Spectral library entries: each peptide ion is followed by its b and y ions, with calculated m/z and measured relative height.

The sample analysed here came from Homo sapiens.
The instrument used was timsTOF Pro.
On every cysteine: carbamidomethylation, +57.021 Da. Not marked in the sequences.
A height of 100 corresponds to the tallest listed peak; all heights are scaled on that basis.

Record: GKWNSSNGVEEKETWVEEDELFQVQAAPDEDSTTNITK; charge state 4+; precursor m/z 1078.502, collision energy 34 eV
475.287 31 y4
504.746 62 y9 2+
610.786 84 y11 2+
646.304 66 y12 2+
681.823 28 y13 2+
745.852 50 y14 2+
764.415 28 y7
773.860 33 b14 2+
774.353 37 b7
795.386 60 y15 2+
859.416 41 y16 2+
866.900 33 b15 2+
879.442 16 y8
916.434 40 b16 2+
932.950 22 y17 2+
989.492 26 y18 2+
1008.484 100 y9
1167.511 52 b20 2+
1220.564 48 y11
1224.053 10 b21 2+
1291.601 27 y12
1361.617 45 b23 2+
1362.638 23 y13
1411.151 42 b24 2+
1510.699 21 b26 2+
1546.218 21 b27 2+
1546.713 37 b14

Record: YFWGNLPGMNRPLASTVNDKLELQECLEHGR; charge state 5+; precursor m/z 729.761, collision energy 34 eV
175.119 8 y1
498.242 48 y4
554.240 42 b4
611.326 36 y5
717.343 81 b12 2+
756.385 65 y12 2+
771.357 8 y6
870.920 75 y14 2+
878.420 100 b7
900.399 47 y7
1028.458 91 y8
1141.542 35 y9
1270.584 36 y10

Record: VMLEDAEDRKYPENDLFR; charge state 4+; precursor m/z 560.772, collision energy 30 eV
322.187 46 y2
435.271 74 y3
445.722 86 y7 2+
473.243 70 b4
527.254 94 y8 2+
550.298 28 y4
664.341 64 y5
669.352 89 y10 2+
724.348 49 b12 2+
726.865 61 y11 2+
791.386 59 y12 2+
793.384 7 y6
826.905 100 y13 2+
884.418 65 y14 2+
890.437 54 y7
903.376 74 b8
948.940 91 y15 2+

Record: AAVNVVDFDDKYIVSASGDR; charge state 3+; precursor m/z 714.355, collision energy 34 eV
347.167 73 y3
356.193 66 b4
434.199 63 y4
455.261 21 b5
505.237 62 y5
592.269 51 y6
691.337 72 y7
794.368 47 y14 2+
804.421 60 y8
843.902 100 y15 2+
893.436 74 y16 2+
950.458 97 y17 2+
967.484 58 y9
1210.606 48 y11

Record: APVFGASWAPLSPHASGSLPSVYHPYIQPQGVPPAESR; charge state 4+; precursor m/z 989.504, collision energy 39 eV
415.234 56 b4
472.255 31 b5
519.272 100 y10 2+
543.293 52 b6
630.325 83 b7
656.336 66 y6
769.902 84 y14 2+
817.410 30 b17 2+
887.441 62 b9
919.963 100 y16 2+
1257.632 9 b25 2+

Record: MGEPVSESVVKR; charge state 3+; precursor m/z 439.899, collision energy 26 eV
402.282 49 y3
402.732 78 y7 2+
452.267 100 y8 2+
500.793 81 y9 2+
501.351 77 y4
588.383 73 y5
717.425 53 y6
804.457 20 y7
903.526 42 y8
1000.579 27 y9

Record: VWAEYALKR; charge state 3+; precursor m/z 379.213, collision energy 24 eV
303.214 20 y2
325.703 73 y5 2+
390.224 44 y6 2+
416.298 34 y3
425.743 47 y7 2+
486.235 62 b4
487.335 51 y4
518.782 49 y8 2+
650.398 24 y5
779.441 100 y6
850.478 25 y7

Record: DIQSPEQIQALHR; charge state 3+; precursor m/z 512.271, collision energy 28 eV
496.299 65 y4
546.301 88 y9 2+
624.358 74 y5
737.442 65 y6
865.500 100 y7

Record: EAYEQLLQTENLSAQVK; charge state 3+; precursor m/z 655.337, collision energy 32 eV
246.181 19 y2
364.150 20 b3
374.240 21 y3
380.222 67 y7 2+
445.277 49 y4
493.193 27 b4
532.309 100 y5
615.838 33 y11 2+
621.251 35 b5
645.393 64 y6
734.336 38 b6
759.436 54 y7
847.420 23 b7
888.479 27 y8
989.526 20 y9
1117.585 18 y10

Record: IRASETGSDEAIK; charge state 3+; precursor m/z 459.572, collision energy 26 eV
270.192 41 b2
331.234 68 y3
341.230 30 b3
428.262 6 b4
460.277 56 y4
554.262 36 y11 2+
557.304 100 b5
575.304 38 y5
658.352 46 b6
662.336 36 y6
715.373 65 b7
719.357 42 y7
802.405 42 b8
820.405 18 y8

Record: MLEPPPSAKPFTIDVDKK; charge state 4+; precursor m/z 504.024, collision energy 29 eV
275.208 39 y2
374.174 38 b3
390.235 74 y3
471.227 50 b4
483.269 64 y8 2+
489.303 7 y4
568.280 49 b5
604.330 68 y5
674.877 70 y12 2+
717.414 100 y6
723.404 57 y13 2+
771.930 61 y14 2+
818.462 7 y7
965.530 43 y8
1062.583 15 y9
1190.678 41 y10

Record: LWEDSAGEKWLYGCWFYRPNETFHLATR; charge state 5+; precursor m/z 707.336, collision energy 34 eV
429.213 21 b3
460.288 66 y4
593.304 58 y10 2+
658.320 45 b11 2+
671.355 100 y11 2+
826.421 59 y13 2+
845.463 80 y7
919.460 25 y14 2+
1027.986 31 y16 2+
1185.601 29 y10